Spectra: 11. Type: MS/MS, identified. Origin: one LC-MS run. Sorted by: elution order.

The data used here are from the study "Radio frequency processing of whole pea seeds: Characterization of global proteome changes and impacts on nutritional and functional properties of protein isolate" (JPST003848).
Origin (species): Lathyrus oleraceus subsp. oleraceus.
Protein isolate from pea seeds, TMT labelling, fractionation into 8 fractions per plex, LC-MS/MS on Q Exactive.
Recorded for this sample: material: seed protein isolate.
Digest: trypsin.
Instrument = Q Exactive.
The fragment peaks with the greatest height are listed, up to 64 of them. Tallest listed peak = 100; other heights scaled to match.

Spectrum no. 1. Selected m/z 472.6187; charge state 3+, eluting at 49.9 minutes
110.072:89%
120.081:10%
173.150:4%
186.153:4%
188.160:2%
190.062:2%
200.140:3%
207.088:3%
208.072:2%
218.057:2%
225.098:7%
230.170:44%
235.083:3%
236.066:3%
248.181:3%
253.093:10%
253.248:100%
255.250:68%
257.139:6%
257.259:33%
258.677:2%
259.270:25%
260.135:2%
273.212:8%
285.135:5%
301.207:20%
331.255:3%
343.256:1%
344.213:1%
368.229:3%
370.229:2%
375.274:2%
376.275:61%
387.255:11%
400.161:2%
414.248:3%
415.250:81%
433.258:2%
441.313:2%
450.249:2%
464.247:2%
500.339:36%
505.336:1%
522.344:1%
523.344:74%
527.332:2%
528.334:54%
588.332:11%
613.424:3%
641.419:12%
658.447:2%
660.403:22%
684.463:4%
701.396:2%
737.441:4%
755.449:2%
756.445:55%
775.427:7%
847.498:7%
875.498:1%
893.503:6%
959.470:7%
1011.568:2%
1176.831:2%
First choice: (+229.16)-ANLLDHFK(+229.16) (0.99)
What each peak is: imm. H = 110.072, imm. F = 120.081, int. DH-CO = 225.098, cleaved tag = 230.170, int. DH = 253.093, int. HF-CO = 257.139, a1 = 273.212, int. HF = 285.135, b1 = 301.207, y1 = 376.275, a2 = 387.255, int. DHF = 400.161, b2 = 415.250, a3 = 500.339, y2-H2O = 505.336, y2 = 523.344, b3 = 528.334, a4 = 613.424, b4 = 641.419, y3 = 660.403, b5 = 756.445, y4 = 775.427, b6-H2O = 875.498, b6 = 893.503

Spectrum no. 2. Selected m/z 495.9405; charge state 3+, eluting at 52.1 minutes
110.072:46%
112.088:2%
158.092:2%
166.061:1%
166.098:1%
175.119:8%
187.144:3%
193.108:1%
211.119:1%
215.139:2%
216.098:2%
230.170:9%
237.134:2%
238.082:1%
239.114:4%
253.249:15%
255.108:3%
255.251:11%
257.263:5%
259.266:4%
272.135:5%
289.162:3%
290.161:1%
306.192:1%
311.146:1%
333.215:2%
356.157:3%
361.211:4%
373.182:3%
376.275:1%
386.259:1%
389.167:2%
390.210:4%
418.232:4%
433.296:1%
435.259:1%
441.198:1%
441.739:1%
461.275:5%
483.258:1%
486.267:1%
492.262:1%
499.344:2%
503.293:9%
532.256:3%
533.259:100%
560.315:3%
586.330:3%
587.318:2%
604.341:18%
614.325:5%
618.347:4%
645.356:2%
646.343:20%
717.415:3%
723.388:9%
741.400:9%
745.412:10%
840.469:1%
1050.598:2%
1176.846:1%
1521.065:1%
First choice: (+229.16)-MGDIVHTLTNR (0.99)
What each peak is: imm. H = 110.072, imm. R-NH3 = 112.088, y1-NH3 = 158.092, y1 = 175.119, int. TL-CO = 187.144, int. HT-CO = 211.119, int. TL = 215.139, int. TN = 216.098, cleaved tag = 230.170, int. VH = 237.134, int. HT = 239.114, y2-NH3 = 272.135, y2 = 289.162, a1 = 333.215, b1 = 361.211, y3-NH3 = 373.182, y3 = 390.210, b2 = 418.232, b6++ = 441.739, b7-H2O++ = 483.258, y4-NH3 = 486.267, b7++ = 492.262, y4 = 503.293, b3 = 533.259, y5-H2O = 586.330, y5-NH3 = 587.318, y5 = 604.341, a4 = 618.347, b4 = 646.343, a5 = 717.415, y6-H2O = 723.388, y6 = 741.400, b5 = 745.412, y7 = 840.469

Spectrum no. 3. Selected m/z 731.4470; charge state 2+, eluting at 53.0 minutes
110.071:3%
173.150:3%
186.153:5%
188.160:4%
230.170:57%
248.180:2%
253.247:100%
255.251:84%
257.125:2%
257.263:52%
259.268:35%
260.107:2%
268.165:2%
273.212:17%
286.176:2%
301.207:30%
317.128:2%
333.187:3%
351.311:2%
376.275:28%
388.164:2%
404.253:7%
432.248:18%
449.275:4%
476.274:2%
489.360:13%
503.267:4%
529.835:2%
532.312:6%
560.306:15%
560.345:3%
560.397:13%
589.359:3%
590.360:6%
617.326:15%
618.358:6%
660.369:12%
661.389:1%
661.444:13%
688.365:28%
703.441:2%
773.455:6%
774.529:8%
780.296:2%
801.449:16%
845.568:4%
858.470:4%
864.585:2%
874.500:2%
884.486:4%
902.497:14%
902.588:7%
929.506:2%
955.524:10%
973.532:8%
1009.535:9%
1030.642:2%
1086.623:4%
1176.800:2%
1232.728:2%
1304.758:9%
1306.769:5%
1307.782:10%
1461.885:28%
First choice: (+229.16)-AMQGALTAIK(+229.16) (0.99)
What each peak is: cleaved tag = 230.170, int. QGA = 257.125, int. ALT-H2O = 268.165, a1 = 273.212, int. ALT = 286.176, b1 = 301.207, int. MQG = 317.128, y1 = 376.275, int. MQGA = 388.164, a2 = 404.253, b2 = 432.248, y2 = 489.360, a3 = 532.312, b3 = 560.306, y3 = 560.397, b4 = 617.326, a5 = 660.369, y4 = 661.444, b5 = 688.365, a6 = 773.455, y5 = 774.529, b6 = 801.449, y6 = 845.568, a7 = 874.500, b7-H2O = 884.486, b7 = 902.497, y7 = 902.588, b8-H2O = 955.524, b8 = 973.532, y8 = 1030.642, b9 = 1086.623, p = 1461.885

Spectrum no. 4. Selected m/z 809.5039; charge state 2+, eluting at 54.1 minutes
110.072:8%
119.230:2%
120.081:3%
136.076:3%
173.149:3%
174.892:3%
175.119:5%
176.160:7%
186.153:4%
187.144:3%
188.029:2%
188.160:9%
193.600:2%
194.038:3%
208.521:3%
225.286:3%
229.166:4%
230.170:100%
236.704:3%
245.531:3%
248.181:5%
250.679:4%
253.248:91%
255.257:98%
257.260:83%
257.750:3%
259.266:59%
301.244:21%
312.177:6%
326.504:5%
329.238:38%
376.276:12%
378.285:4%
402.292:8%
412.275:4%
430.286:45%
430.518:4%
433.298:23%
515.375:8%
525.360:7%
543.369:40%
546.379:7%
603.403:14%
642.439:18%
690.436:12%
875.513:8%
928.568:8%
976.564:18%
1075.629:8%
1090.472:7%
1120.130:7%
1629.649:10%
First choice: (+229.16)-VTIVTGGASGIGK(+229.16) (0.99)
What each peak is: cleaved tag = 230.170, a1 = 301.244, b1 = 329.238, y1 = 376.276, a2 = 402.292, b2-H2O = 412.275, b2 = 430.286, y2 = 433.298, a3 = 515.375, b3-H2O = 525.360, b3 = 543.369, y3 = 546.379, y4 = 603.403, b4 = 642.439, y5 = 690.436, y8 = 875.513, b8 = 928.568, y9 = 976.564, y10 = 1075.629

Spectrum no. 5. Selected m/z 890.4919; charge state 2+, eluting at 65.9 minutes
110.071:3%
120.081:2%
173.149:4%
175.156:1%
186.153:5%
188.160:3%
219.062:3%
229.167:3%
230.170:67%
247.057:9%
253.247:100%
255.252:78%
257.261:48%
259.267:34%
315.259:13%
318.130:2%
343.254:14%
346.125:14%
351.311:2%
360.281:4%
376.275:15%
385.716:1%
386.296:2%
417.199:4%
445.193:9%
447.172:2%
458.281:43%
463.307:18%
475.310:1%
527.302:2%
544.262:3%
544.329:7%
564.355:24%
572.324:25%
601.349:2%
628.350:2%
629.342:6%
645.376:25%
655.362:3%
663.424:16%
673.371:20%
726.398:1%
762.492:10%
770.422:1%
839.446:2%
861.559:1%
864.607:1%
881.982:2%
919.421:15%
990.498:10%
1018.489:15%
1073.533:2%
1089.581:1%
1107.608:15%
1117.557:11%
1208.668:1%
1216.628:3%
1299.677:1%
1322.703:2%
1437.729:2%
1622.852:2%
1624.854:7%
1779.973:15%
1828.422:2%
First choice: [+229.1629]-LDNTPC[+45.9877]VVVTSK[+229.1629] (0.90)
What each peak is: cleaved tag = 230.170, a1 = 315.259, b1 = 343.254, int. PC[+45.9877]V = 346.125, y1 = 376.275, int. PC[+45.9877]VV = 445.193, int. TPC[+45.9877]V = 447.172, b2 = 458.281, y2 = 463.307, int. PC[+45.9877]VVV = 544.262, a3 = 544.329, y3 = 564.355, b3 = 572.324, a4 = 645.376, b4-H2O = 655.362, y4 = 663.424, b4 = 673.371, y5 = 762.492, b5 = 770.422, y6 = 861.559, p-NH3++ = 881.982, b6 = 919.421, a7 = 990.498, b7 = 1018.489, y8 = 1107.608, b8 = 1117.557, b9 = 1216.628, y10 = 1322.703, y11 = 1437.729, p = 1779.973

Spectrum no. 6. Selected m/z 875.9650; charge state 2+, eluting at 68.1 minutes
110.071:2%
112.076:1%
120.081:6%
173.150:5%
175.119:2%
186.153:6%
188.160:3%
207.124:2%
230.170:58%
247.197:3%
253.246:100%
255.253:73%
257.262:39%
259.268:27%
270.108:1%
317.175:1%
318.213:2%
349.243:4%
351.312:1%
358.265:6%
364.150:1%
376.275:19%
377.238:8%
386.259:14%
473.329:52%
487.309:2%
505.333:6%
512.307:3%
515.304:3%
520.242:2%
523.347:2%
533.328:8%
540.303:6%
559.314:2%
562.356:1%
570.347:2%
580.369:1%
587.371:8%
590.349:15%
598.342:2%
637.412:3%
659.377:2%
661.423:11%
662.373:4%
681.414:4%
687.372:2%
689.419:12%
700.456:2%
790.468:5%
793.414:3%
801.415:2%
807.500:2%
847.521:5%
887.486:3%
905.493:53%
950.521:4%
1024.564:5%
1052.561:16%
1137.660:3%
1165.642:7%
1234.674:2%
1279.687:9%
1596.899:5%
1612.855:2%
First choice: (+229.16)-FYFNPGDTGFK(+229.16) (0.90)
What each peak is: imm. F = 120.081, cleaved tag = 230.170, a1 = 349.243, y1-H2O = 358.265, y1 = 376.275, b1 = 377.238, y2-H2O = 505.333, a2 = 512.307, y2 = 523.347, b2 = 540.303, y3-H2O = 562.356, y3 = 580.369, a3 = 659.377, y4 = 681.414, b3 = 687.372, b4 = 801.415, y7 = 950.521

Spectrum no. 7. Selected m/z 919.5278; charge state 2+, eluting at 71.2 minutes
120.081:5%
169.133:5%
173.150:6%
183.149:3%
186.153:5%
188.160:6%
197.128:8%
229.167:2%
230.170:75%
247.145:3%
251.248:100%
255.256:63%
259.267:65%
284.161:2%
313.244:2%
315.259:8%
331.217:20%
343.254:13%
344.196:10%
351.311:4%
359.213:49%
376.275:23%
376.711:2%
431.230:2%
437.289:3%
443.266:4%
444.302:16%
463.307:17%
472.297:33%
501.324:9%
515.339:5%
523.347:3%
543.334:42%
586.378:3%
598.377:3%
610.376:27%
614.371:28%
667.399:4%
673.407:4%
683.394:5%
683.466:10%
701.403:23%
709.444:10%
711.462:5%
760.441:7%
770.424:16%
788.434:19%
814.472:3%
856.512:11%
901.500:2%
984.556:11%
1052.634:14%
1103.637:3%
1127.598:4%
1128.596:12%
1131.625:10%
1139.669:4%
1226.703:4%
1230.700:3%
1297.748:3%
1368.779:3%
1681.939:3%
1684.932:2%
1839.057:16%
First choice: (+229.16)-LTGPIPESFGSFK(+229.16) (0.90)
What each peak is: imm. F = 120.081, cleaved tag = 230.170, a1 = 315.259, b1 = 343.254, y1 = 376.275, b2 = 444.302, b3 = 501.324, y2 = 523.347, b4 = 598.377, y3 = 610.376, y4 = 667.399, a5 = 683.466, b5 = 711.462, y5 = 814.472, y6 = 901.500, y8 = 1127.598

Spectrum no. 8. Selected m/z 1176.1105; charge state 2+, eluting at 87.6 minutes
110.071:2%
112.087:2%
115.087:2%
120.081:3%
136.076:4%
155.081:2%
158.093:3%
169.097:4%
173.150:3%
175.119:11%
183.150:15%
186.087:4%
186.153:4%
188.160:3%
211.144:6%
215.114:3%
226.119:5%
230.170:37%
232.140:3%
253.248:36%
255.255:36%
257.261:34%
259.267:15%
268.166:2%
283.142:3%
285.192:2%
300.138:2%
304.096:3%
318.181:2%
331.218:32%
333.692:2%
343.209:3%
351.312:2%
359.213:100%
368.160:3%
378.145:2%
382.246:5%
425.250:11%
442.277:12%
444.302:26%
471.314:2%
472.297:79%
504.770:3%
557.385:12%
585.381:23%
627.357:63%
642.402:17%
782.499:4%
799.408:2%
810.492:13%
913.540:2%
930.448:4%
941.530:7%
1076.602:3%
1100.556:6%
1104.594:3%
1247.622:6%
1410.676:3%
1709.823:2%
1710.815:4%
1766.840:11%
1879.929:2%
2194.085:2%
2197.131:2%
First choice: (+229.16)-ELIGPAMYFGLMGDGQPIGR (0.99)
What each peak is: imm. R-NH3 = 112.087, imm. F = 120.081, imm. Y = 136.076, int. GP = 155.081, y1-NH3 = 158.093, int. PA = 169.097, y1 = 175.119, int. PI-CO = 183.150, int. GQ = 186.087, int. PI = 211.144, y2-NH3 = 215.114, int. QP = 226.119, cleaved tag = 230.170, y2 = 232.140, int. IGP = 268.166, int. GQP = 283.142, int. PAM = 300.138, int. MGD = 304.096, int. FGL = 318.181, a1 = 331.218, b1 = 359.213, int. YFG = 368.160, y4-NH3 = 425.250, y4 = 442.277, a2 = 444.302, b2 = 472.297, a3 = 557.385, b3 = 585.381, y6 = 627.357, b4 = 642.402, a6 = 782.499, y8 = 799.408, b6 = 810.492, a7 = 913.540, y9 = 930.448, b7 = 941.530, a8 = 1076.602, y11 = 1100.556, b8 = 1104.594, y12 = 1247.622, y13 = 1410.676, y16 = 1709.823, y16 13C = 1710.815, y17 = 1766.840, y18 = 1879.929

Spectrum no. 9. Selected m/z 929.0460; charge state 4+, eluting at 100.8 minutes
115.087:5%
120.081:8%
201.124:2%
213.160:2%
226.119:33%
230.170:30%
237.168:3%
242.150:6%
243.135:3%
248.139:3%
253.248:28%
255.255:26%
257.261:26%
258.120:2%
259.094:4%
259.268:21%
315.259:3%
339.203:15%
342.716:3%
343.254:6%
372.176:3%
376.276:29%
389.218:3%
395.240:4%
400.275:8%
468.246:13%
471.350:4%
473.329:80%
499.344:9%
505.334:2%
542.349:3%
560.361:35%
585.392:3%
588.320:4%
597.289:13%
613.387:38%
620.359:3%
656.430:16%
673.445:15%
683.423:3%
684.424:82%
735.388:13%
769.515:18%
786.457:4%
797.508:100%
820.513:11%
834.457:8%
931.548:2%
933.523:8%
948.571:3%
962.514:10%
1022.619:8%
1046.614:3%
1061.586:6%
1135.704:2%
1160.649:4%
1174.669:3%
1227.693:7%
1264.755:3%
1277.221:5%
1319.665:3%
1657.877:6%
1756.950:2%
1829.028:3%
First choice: (+229.16)-IGVNAIPQIEEVNIFK(+229.16)DDVVIQFLSPK(+229.16) (0.99)
What each peak is: imm. F = 120.081, int. LS = 201.124, int. VI = 213.160, int. PQ = 226.119, cleaved tag = 230.170, y2++ = 237.168, int. QI = 242.150, int. IE = 243.135, int. EE = 259.094, a1 = 315.259, int. IPQ = 339.203, b1 = 343.254, int. IEE = 372.176, y1 = 376.276, int. IQF = 389.218, b2 = 400.275, int. PQIE = 468.246, a3 = 471.350, y2 = 473.329, b3 = 499.344, int. FK(+229.16) = 505.334, y3-H2O = 542.349, y3 = 560.361, a4 = 585.392, int. K(+229.16)DD = 588.320, int. PQIEE = 597.289, b4 = 613.387, int. FK(+229.16)D = 620.359, a5 = 656.430, y4 = 673.445, b5 = 684.424, int. FK(+229.16)DD = 735.388, a6 = 769.515, b6 = 797.508, y5 = 820.513, y6-NH3 = 931.548, y6 = 948.571, b8 = 1022.619, b9 = 1135.704, b18++ = 1227.693, b10 = 1264.755, b19++ = 1277.221

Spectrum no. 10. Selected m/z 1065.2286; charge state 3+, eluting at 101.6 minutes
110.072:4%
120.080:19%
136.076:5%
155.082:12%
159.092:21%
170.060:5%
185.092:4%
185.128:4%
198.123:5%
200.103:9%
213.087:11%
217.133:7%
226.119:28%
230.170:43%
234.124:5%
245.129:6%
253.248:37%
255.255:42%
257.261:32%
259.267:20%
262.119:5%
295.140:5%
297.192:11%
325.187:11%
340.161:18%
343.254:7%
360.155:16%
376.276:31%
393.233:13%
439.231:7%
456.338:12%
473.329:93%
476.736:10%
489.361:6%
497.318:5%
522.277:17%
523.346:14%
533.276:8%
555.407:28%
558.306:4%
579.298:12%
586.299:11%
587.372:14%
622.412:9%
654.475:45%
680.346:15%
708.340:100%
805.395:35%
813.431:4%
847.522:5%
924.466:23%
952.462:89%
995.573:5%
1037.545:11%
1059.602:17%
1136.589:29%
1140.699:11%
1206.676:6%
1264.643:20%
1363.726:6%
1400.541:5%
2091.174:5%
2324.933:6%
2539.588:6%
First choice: (+229.16)-YEGEPFLAQVWPGAVNFPDFLNPK(+229.16) (0.99)
What each peak is: imm. F = 120.080, imm. Y = 136.076, int. PG = 155.082, imm. W = 159.092, int. PD-CO = 185.092, int. LA = 185.128, int. AQ = 200.103, int. PD = 213.087, int. PF-CO = 217.133, int. PGA = 226.119, cleaved tag = 230.170, int. NF-CO = 234.124, int. PF = 245.129, int. NF = 262.119, int. LNP = 325.187, int. FPD = 360.155, y1 = 376.276, b1 = 393.233, int. PGAVN = 439.231, y2 = 473.329, b2 = 522.277, b3 = 579.298, int. PGAVNF = 586.299, y3 = 587.372, a4 = 680.346, b4 = 708.340, b5 = 805.395, y5 = 847.522, a6 = 924.466, b6 = 952.462, y7 = 1059.602, b8 = 1136.589, y8 = 1206.676, b9 = 1264.643

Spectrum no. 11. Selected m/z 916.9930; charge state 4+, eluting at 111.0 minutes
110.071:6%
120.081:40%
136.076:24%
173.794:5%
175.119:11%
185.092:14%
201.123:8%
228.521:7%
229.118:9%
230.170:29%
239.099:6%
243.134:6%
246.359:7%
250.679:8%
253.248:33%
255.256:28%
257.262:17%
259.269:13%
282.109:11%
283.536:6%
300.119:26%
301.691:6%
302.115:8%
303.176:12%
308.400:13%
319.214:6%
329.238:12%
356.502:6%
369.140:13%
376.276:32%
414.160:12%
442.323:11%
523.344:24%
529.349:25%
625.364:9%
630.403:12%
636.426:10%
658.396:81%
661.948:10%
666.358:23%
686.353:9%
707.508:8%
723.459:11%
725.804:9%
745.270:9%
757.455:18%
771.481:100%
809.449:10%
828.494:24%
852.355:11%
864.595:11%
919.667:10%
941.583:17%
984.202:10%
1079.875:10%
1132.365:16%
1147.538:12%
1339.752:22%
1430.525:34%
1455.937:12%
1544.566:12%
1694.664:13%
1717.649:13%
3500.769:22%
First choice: (+229.16)-VISELPSDNFGAYIISMATSPSDVLAVELLQR (0.90)
What each peak is: imm. F = 120.081, imm. Y = 136.076, y1 = 175.119, cleaved tag = 230.170, int. PSD-H2O = 282.109, int. PSD = 300.119, y2 = 303.176, b1 = 329.238, int. PSDN = 414.160, b2 = 442.323, b3 = 529.349, a4 = 630.403, b4 = 658.396, y6 = 757.455, b5 = 771.481, y7 = 828.494, y8 = 941.583, y12 = 1339.752